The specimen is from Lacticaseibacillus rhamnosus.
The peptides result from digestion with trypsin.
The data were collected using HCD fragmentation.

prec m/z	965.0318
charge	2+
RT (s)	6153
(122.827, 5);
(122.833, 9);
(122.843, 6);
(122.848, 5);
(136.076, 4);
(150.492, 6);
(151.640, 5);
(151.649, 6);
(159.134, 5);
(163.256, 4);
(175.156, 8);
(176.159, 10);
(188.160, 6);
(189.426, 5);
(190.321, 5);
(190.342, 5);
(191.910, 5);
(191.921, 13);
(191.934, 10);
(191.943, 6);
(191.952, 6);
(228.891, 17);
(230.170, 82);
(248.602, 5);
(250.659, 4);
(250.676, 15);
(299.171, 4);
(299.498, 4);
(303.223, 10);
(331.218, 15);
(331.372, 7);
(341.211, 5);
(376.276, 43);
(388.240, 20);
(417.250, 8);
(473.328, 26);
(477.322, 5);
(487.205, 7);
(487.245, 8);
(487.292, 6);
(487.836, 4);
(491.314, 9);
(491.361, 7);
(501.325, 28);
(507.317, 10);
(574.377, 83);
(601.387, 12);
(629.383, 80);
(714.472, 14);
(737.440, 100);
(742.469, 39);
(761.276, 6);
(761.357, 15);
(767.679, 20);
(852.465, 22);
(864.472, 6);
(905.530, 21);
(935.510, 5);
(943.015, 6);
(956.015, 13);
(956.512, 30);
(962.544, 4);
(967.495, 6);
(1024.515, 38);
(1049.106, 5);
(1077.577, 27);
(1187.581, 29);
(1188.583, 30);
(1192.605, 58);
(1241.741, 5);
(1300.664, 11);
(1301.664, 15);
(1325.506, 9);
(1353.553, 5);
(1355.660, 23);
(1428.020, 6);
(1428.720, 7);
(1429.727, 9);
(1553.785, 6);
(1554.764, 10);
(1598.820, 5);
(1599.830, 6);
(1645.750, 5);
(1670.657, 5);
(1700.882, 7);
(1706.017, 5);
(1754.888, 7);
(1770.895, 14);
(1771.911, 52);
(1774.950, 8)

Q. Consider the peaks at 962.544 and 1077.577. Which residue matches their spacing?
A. For a gap of 115.033, the match is aspartate (D), with residue mass 115.027.

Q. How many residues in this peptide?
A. 13 residues in total.

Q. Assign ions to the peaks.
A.
m/z 376.276: y1+
m/z 477.322: y2+
m/z 574.377: y3+
m/z 737.440: y4+
m/z 852.465: y5+
m/z 967.495: y6+
m/z 1024.515: y7+
m/z 1187.581: y8+
m/z 1300.664: y9+
m/z 1428.720: y10+
m/z 1598.820: y12+
m/z 331.218: b1+
m/z 388.240: b2+
m/z 501.325: b3+
m/z 629.383: b4+
m/z 742.469: b5+
m/z 905.530: b6+
m/z 962.544: b7+
m/z 1077.577: b8+
m/z 1192.605: b9+
m/z 1355.660: b10+
m/z 303.223: a1+
m/z 473.328: a3+
m/z 601.387: a4+
m/z 714.472: a5+
m/z 956.015: p-H2O++
m/z 956.512: p-NH3++
m/z 299.171: internal GLQ
m/z 136.076: immonium Y
m/z 230.170: cleaved tag
m/z 1188.583: y8+ isotope
m/z 1301.664: y9+ isotope
m/z 1429.727: y10+ isotope
m/z 1599.830: y12+ isotope

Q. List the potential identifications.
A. [TMT6plex]-TGLQIYGDDYPTK[TMT6plex]
Confidence: 0.90